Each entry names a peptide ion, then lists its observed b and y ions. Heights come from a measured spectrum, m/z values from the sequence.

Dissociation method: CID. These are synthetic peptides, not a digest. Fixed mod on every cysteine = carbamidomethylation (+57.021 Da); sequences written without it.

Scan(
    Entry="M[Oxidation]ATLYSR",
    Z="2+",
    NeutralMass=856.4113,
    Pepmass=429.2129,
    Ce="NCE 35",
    data={175.119: (96, "y1"), 219.080: (707, "b2"), 262.151: (266, "y2"), 269.653: (12, "y4^2"), 320.127: (216, "b3"), 320.177: (216, "y5^2"), 425.214: (92, "y3"), 433.212: (6, "b4"), 538.298: (619, "y4"), 596.275: (58, "b5"), 639.346: (1000, "y5"), 683.307: (14, "b6"), 710.383: (96, "y6")}
)

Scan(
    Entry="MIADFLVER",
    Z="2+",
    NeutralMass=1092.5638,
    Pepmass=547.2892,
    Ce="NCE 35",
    data={175.119: (12, "y1"), 245.132: (205, "b2"), 258.661: (1, "y4^2"), 304.162: (59, "y2"), 316.169: (50, "b3"), 403.230: (97, "y3"), 425.227: (4, "y7^2"), 431.196: (59, "b4"), 481.769: (16, "y8^2"), 516.314: (80, "y4"), 578.264: (42, "b5"), 663.382: (99, "y5"), 691.348: (61, "b6"), 778.409: (154, "y6"), 790.417: (44, "b7"), 849.446: (1000, "y7"), 919.459: (23, "b8"), 962.531: (53, "y8")}
)

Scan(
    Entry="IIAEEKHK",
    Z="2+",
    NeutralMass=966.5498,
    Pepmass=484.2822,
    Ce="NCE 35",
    data={147.113: (118, "y1"), 227.175: (280, "b2"), 271.158: (22, "y4^2"), 284.172: (296, "y2"), 298.213: (49, "b3"), 371.198: (327, "y6^2"), 412.267: (257, "y3"), 427.255: (196, "b4"), 427.740: (207, "y7^2"), 541.309: (207, "y4"), 556.298: (319, "b5"), 670.352: (177, "y5"), 684.393: (259, "b6"), 741.389: (1000, "y6"), 821.452: (428, "b7"), 854.473: (65, "y7")}
)

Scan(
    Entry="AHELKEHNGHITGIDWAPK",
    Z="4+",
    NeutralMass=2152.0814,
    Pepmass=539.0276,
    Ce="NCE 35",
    data={158.105: (1, "y3^2"), 169.577: (17, "b3^2"), 209.103: (421, "b2"), 226.119: (104, "b4^2"), 244.166: (305, "y2"), 251.145: (16, "y4^2"), 282.480: (7, "b7^3"), 290.166: (10, "b5^2"), 308.658: (29, "y5^2"), 315.203: (53, "y3"), 338.146: (160, "b3"), 339.502: (27, "b9^3"), 354.687: (28, "b6^2"), 365.200: (45, "y6^2"), 379.873: (15, "y10^3"), 385.188: (152, "b10^3"), 393.711: (16, "y7^2"), 398.880: (19, "y11^3"), 422.883: (464, "b11^3"), 423.217: (464, "b7^2"), 436.895: (34, "y12^3"), 444.235: (258, "y8^2"), 451.230: (297, "b4"), 456.565: (1000, "b12^3"), 475.573: (372, "b13^3"), 480.238: (90, "b8^2"), 482.581: (167, "y13^3"), 501.282: (821, "y4"), 508.749: (24, "b9^2"), 513.267: (93, "b14^3"), 525.595: (344, "y14^3"), 551.609: (882, "b15^3"), 568.294: (172, "y15^3"), 569.306: (67, "y10^2"), 577.279: (969, "b10^2"), 579.325: (56, "b5"), 597.817: (31, "y11^2"), 605.988: (263, "y16^3"), 613.636: (89, "b16^3"), 616.309: (381, "y5"), 633.821: (423, "b11^2"), 637.315: (473, "b17^3"), 649.002: (834, "y17^3"), 654.838: (49, "y12^2"), 669.666: (142, "b18^3"), 684.344: (77, "b12^2"), 694.689: (78, "y18^3"), 708.367: (57, "b6"), 712.855: (254, "b13^2"), 723.368: (157, "y13^2"), 729.393: (178, "y6"), 769.397: (96, "b14^2"), 786.414: (817, "y7"), 826.911: (297, "b15^2"), 845.426: (8, "b7"), 851.937: (42, "y15^2"), 887.462: (580, "y8"), 908.479: (8, "y16^2"), 919.950: (90, "b16^2"), 955.469: (47, "b17^2"), 959.469: (7, "b8"), 1000.546: (27, "y9"), 1016.491: (12, "b9"), 1041.529: (4, "y18^2"), 1153.550: (4, "b10"), 1194.627: (1, "y11")}
)

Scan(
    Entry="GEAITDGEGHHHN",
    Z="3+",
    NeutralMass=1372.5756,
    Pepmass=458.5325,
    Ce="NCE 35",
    data={133.061: (1, "y1"), 187.071: (129, "b2"), 204.093: (1, "y3^2"), 258.108: (63, "b3"), 270.120: (1, "y2"), 301.133: (7, "y5^2"), 371.193: (48, "b4"), 394.165: (25, "y7^2"), 407.179: (3, "y3"), 451.679: (36, "y8^2"), 472.240: (5, "b5"), 484.209: (1, "b10^2"), 502.202: (247, "y9^2"), 544.237: (2, "y4"), 558.745: (196, "y10^2"), 587.267: (6, "b6"), 594.263: (1000, "y11^2"), 601.259: (56, "y5"), 621.268: (7, "b12^2"), 773.331: (1, "b8"), 787.323: (2, "y7"), 1003.398: (1, "y9")}
)

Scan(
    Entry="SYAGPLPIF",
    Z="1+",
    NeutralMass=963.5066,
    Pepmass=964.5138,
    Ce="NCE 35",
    data={279.170: (4, "y2"), 322.140: (2, "b3"), 376.223: (488, "y3"), 379.161: (6, "b4"), 476.214: (9, "b5"), 489.307: (24, "y4"), 586.360: (157, "y5"), 589.298: (322, "b6"), 643.381: (499, "y6"), 686.351: (46, "b7"), 714.419: (724, "y7"), 799.435: (1000, "b8"), 877.482: (7, "y8")}
)

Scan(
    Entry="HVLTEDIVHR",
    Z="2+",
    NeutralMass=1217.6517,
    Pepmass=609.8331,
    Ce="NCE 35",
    data={175.119: (14, "y1"), 237.135: (298, "b2"), 312.178: (32, "y2"), 320.182: (1, "y5^2"), 348.172: (1, "b6^2"), 350.219: (46, "b3"), 384.704: (1, "y6^2"), 404.714: (1, "b7^2"), 411.246: (37, "y3"), 435.227: (10, "y7^2"), 451.266: (15, "b4"), 491.769: (14, "y8^2"), 522.777: (3, "b9^2"), 524.330: (146, "y4"), 541.304: (115, "y9^2"), 580.309: (47, "b5"), 639.357: (74, "y5"), 695.336: (93, "b6"), 768.400: (77, "y6"), 808.420: (32, "b7"), 869.448: (270, "y7"), 907.488: (40, "b8"), 982.532: (1000, "y8"), 1044.547: (41, "b9"), 1081.600: (80, "y9")}
)

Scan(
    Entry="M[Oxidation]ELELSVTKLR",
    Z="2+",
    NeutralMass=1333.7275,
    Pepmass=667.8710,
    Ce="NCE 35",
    data={277.085: (258, "b2"), 288.203: (120, "y2"), 352.227: (21, "y6^2"), 390.169: (463, "b3"), 408.769: (81, "y7^2"), 416.298: (153, "y3"), 473.290: (99, "y8^2"), 517.346: (448, "y4"), 519.212: (356, "b4"), 524.273: (67, "b9^2"), 529.832: (439, "y9^2"), 594.353: (157, "y10^2"), 616.414: (441, "y5"), 632.296: (261, "b5"), 703.446: (1000, "y6"), 719.328: (44, "b6"), 816.530: (891, "y7"), 818.396: (89, "b7"), 919.444: (45, "b8"), 945.573: (930, "y8"), 1047.539: (39, "b9"), 1058.657: (490, "y9"), 1160.623: (187, "b10"), 1187.699: (350, "y10")}
)

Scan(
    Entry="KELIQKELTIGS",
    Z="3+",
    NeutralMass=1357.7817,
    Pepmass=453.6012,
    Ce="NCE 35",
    data={163.071: (76, "y2"), 186.118: (4, "b3^2"), 258.145: (64, "b2"), 276.155: (30, "y3"), 306.689: (31, "b5^2"), 370.737: (13, "b6^2"), 371.229: (47, "b3"), 374.216: (4, "y7^2"), 377.203: (64, "y4"), 435.258: (155, "b7^2"), 438.245: (61, "y8^2"), 484.313: (81, "b4"), 490.287: (6, "y5"), 491.800: (239, "b8^2"), 542.324: (306, "b9^2"), 551.329: (6, "y10^2"), 598.866: (1000, "b10^2"), 612.372: (78, "b5"), 619.330: (20, "y6"), 627.377: (921, "b11^2"), 740.466: (8, "b6"), 747.425: (15, "y7"), 869.509: (1, "b7"), 875.483: (1, "y8"), 982.593: (6, "b8"), 1083.641: (1, "b9")}
)

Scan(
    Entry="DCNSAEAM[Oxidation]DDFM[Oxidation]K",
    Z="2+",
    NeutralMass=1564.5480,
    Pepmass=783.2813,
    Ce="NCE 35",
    data={276.065: (111, "b2"), 294.148: (45, "y2"), 390.108: (78, "b3"), 441.217: (139, "y3"), 445.175: (2, "y7^2"), 477.140: (125, "b4"), 545.215: (29, "y9^2"), 548.177: (156, "b5"), 556.244: (167, "y4"), 645.753: (81, "y11^2"), 671.271: (428, "y5"), 677.220: (286, "b6"), 725.768: (91, "y12^2"), 748.257: (173, "b7"), 818.306: (468, "y6"), 889.343: (1000, "y7"), 895.292: (142, "b8"), 1010.319: (142, "b9"), 1018.386: (911, "y8"), 1089.423: (446, "y9"), 1125.346: (118, "b10"), 1176.455: (317, "y10"), 1272.414: (74, "b11"), 1290.498: (215, "y11"), 1419.450: (120, "b12")}
)

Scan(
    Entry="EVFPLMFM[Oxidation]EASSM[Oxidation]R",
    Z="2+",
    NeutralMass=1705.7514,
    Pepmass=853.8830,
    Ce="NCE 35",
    data={322.154: (12, "y2"), 376.187: (16, "b3"), 409.186: (44, "y3"), 422.170: (2, "y7^2"), 473.239: (9, "b4"), 496.218: (103, "y4"), 561.225: (4, "y9^2"), 567.255: (33, "y5"), 586.324: (19, "b5"), 666.293: (1000, "y11^2"), 696.298: (67, "y6"), 717.364: (56, "b6"), 739.827: (516, "y12^2"), 789.362: (31, "y13^2"), 843.333: (64, "y7"), 864.432: (10, "b7"), 990.402: (218, "y8"), 1011.468: (31, "b8"), 1121.442: (124, "y9"), 1140.510: (15, "b9"), 1211.547: (75, "b10"), 1234.526: (12, "y10"), 1298.580: (63, "b11"), 1331.579: (191, "y11"), 1385.612: (9, "b12"), 1478.648: (14, "y12"), 1532.647: (13, "b13"), 1577.716: (1, "y13")}
)

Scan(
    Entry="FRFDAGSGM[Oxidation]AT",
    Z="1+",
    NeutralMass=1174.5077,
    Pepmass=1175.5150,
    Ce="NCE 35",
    data={338.138: (1, "y3"), 395.159: (3, "y4"), 451.245: (28, "b3"), 482.192: (4, "y5"), 539.213: (11, "y6"), 566.272: (1000, "b4"), 610.250: (12, "y7"), 637.309: (103, "b5"), 694.331: (29, "b6"), 725.277: (7, "y8"), 781.363: (61, "b7"), 838.384: (76, "b8"), 872.345: (27, "y9"), 985.420: (103, "b9"), 1028.447: (71, "y10"), 1056.457: (281, "b10")}
)

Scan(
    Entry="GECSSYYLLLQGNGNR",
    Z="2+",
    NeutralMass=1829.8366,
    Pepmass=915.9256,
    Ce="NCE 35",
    data={289.162: (25, "y2"), 346.183: (106, "y3"), 347.102: (49, "b3"), 434.134: (15, "b4"), 436.241: (4, "y8^2"), 460.226: (139, "y4"), 517.248: (922, "y5"), 521.166: (18, "b5"), 574.315: (12, "y10^2"), 645.306: (939, "y6"), 684.229: (101, "b6"), 699.362: (17, "y12^2"), 758.390: (1000, "y7"), 822.894: (68, "y14^2"), 847.293: (189, "b7"), 871.474: (749, "y8"), 960.377: (314, "b8"), 984.559: (378, "y9"), 1073.461: (637, "b9"), 1147.622: (396, "y10"), 1186.545: (686, "b10"), 1310.685: (139, "y11"), 1314.604: (572, "b11"), 1371.625: (106, "b12"), 1397.717: (63, "y12"), 1484.749: (45, "y13"), 1485.668: (124, "b13"), 1542.689: (32, "b14"), 1644.780: (4, "y14"), 1656.732: (43, "b15")}
)